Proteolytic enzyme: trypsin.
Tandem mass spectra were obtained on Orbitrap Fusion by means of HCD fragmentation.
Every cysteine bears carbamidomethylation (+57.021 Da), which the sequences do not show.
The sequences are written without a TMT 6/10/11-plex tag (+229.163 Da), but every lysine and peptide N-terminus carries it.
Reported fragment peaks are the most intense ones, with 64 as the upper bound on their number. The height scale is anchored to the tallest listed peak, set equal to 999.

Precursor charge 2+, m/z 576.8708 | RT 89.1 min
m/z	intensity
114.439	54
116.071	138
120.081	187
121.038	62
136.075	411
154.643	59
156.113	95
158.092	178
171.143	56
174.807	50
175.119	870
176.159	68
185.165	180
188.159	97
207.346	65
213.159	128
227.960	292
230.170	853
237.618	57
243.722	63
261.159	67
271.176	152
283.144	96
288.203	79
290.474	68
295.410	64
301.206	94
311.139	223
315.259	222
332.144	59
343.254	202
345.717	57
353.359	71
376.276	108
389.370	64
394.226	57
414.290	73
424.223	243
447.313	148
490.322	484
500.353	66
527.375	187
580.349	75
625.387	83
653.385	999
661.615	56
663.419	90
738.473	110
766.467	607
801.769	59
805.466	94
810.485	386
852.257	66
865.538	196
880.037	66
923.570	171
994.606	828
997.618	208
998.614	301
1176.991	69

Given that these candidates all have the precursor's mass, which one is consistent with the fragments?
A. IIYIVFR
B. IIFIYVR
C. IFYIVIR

IFYIVIR, listed as C. b and y ion matches: 3 for A, 3 for B and 10 for C.

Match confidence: very strong, 99%
Interpreted peaks:
120.081	imm(F)
136.075	imm(Y)
158.092	y1-NH3
175.119	y1
185.165	internal-IV-CO
213.159	internal-IV
230.170	tag ion
271.176	y2-NH3
283.144	internal-FY-CO
288.203	y2
311.139	internal-FY
315.259	a1
343.254	b1
424.223	internal-FYI
490.322	b2
500.353	y4
625.387	a3
653.385	b3
663.419	y5
738.473	a4
766.467	b4
810.485	y6
865.538	b5